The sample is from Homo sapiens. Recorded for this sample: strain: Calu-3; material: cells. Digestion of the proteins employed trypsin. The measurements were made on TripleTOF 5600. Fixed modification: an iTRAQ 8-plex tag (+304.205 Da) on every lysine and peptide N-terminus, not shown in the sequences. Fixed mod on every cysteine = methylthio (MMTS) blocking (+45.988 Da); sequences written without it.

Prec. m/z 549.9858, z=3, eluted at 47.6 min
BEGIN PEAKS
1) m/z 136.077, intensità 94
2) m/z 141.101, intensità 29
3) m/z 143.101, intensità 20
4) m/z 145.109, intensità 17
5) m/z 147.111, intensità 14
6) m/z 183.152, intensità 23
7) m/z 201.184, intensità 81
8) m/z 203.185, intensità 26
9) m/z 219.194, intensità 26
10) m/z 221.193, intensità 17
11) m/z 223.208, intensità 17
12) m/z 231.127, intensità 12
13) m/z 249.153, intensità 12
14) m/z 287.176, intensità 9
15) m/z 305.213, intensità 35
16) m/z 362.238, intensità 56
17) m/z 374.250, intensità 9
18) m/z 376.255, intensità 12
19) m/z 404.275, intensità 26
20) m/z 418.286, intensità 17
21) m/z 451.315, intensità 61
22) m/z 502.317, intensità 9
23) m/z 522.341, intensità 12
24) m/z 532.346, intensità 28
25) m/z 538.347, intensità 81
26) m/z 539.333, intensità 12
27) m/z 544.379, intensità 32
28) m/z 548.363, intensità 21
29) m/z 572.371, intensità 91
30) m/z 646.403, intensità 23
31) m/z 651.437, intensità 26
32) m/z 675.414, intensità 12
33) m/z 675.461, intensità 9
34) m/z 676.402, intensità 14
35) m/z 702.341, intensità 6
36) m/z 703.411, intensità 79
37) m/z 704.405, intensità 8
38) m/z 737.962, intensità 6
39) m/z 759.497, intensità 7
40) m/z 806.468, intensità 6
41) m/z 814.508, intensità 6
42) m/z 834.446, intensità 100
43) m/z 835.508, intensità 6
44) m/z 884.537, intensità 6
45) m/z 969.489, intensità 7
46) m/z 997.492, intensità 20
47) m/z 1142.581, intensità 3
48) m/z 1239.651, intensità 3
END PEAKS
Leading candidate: GPLMMYISK, probability 0.99
Modifications: only the fixed ones; Chemical formula: C61[13C]14H126N16[15N]2O18S2; Calculated monoisotopic mass: 1646.9349 Da; Precursor mass error: +0.4 ppm; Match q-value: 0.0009; Taxon: Homo sapiens; Precursor neutral mass: 1646.936 Da; Stretches of unproven order: P2-L3
Matched peaks: 136.077 Imm-Y, 305.213 tag ion, 362.238 b1, 451.315 y1, 538.347 y2, 544.379 a3, 572.371 b3, 651.437 y3, 675.414 a4, 703.411 b4, 814.508 y4, 834.446 b5